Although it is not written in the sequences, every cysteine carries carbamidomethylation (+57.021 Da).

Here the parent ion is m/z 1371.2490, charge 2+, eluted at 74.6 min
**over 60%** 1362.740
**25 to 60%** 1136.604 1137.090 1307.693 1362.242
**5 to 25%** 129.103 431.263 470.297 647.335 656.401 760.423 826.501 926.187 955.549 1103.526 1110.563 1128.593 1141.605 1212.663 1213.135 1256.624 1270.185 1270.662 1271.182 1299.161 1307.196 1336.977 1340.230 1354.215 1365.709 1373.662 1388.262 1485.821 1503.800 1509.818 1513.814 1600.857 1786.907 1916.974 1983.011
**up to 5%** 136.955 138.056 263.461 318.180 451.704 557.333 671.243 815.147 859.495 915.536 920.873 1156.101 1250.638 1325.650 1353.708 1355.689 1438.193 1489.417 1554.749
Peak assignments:
* 129.103 = y1-H2O
* 318.180 = y3
* 431.263 = y4
* 470.297 = b4
* 557.333 = b5
* 647.335 = y6
* 656.401 = b6
* 760.423 = y7
* 826.501 = b8
* 859.495 = y8
* 955.549 = b9
* 1136.604 = y21 2+
* 1141.605 = b11
* 1156.101 = b21 2+
* 1212.663 = b22 2+
* 1250.638 = y23 2+
* 1256.624 = b12
* 1307.196 = y24 2+
* 1362.242 = prec-H2O 2+
* 1362.740 = prec-NH3 2+
* 1485.821 = y13
* 1600.857 = y14
* 1786.907 = y16
Proposed sequence: KILDSVGIEADDDRLNKVISELNGK [confident, 99%]
Error: +8.3 ppm | Intensity explained: 55% | Organism: Homo sapiens

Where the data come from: The biological material was derived from Homo sapiens. Sample details: extract: whole proteome; method: triplex SILAC (light/medium/heavy), basic reversed-phase fractionation, Q Exactive; silac mix: light DMSO, medium lenalidomide 1 uM, heavy lenalidomide 10 uM; fraction: 14. Cleaved with trypsin. Ion dissociation was performed by HCD.